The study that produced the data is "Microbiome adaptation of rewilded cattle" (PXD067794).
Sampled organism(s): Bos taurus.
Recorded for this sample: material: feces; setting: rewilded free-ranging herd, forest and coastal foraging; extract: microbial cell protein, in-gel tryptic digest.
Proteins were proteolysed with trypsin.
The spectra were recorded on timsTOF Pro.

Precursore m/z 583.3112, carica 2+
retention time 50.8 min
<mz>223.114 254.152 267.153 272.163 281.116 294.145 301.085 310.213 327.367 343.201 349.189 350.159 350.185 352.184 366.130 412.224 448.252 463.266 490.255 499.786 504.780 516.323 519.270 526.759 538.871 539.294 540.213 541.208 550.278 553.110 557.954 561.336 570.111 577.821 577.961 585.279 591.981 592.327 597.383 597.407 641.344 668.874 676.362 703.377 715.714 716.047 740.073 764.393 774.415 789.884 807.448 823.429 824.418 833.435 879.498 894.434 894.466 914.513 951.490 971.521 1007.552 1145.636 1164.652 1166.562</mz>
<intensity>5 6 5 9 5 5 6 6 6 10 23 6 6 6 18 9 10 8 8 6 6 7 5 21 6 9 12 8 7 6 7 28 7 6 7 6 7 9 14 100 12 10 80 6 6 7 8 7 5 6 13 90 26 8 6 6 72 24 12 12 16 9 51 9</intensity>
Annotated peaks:
mz,ion
349.189,y_3
448.252,y_4
561.336,y_5
676.362,y_6
823.429,y_7
412.224,y_7++
894.466,y_8
1007.552,y_9
272.163,b_3
343.201,b_4
254.152,b_3-H2O
Candidate: ASLAFDLVSSR
Match probability: 0.99
Elemental formula: C51H84N14O17; Error: -5.2 ppm; Matched intensity: 37%; Cleavages seen: 7 of 10; Protein: Transmembrane anterior posterior transformation 1 (TAPT1, F1MN55); Protein's organism: Bos taurus; Observed mass: 1164.608 Da